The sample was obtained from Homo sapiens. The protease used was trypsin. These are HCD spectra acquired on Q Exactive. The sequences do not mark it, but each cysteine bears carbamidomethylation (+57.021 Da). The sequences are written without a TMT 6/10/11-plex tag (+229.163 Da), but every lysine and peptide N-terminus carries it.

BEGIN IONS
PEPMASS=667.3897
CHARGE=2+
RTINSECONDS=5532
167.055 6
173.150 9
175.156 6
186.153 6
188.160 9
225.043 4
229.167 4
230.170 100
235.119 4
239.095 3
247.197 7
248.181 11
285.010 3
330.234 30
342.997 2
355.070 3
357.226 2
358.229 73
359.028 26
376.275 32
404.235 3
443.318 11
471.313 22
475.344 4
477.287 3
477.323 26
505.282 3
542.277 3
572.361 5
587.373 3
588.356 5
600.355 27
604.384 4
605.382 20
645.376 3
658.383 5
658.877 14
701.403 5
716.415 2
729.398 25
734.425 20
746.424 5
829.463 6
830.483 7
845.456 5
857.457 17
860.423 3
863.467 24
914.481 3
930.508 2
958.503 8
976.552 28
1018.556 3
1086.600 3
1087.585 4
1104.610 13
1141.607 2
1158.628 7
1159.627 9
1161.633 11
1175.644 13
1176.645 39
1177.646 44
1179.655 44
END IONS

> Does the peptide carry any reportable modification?
No, none.

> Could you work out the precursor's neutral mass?
1332.765 Da, the result of (m/z minus 1.00728) times 2.

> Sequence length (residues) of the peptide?
Its length is 7 residues.

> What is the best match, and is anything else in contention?
QIEEQTK, firm

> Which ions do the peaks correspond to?
230.170 → tag ion
330.234 → a1
358.229 → b1
376.275 → y1
443.318 → a2
471.313 → b2
477.323 → y2
572.361 → a3
587.373 → y3-H2O
588.356 → y3-NH3
600.355 → b3
605.382 → y3
658.383 → prec-H2O++
658.877 → prec-NH3++
701.403 → a4
716.415 → y4-H2O
729.398 → b4
734.425 → y4
829.463 → a5
845.456 → y5-H2O
857.457 → b5
863.467 → y5
930.508 → a6
958.503 → b6
976.552 → y6
Looks chimeric with: SSTPEEVK, 2+, precursor 667.88. Ions: b2 404.235, y2 475.344, b3 505.282, y3 604.384, y5 830.483, b6 860.423, y7 1018.556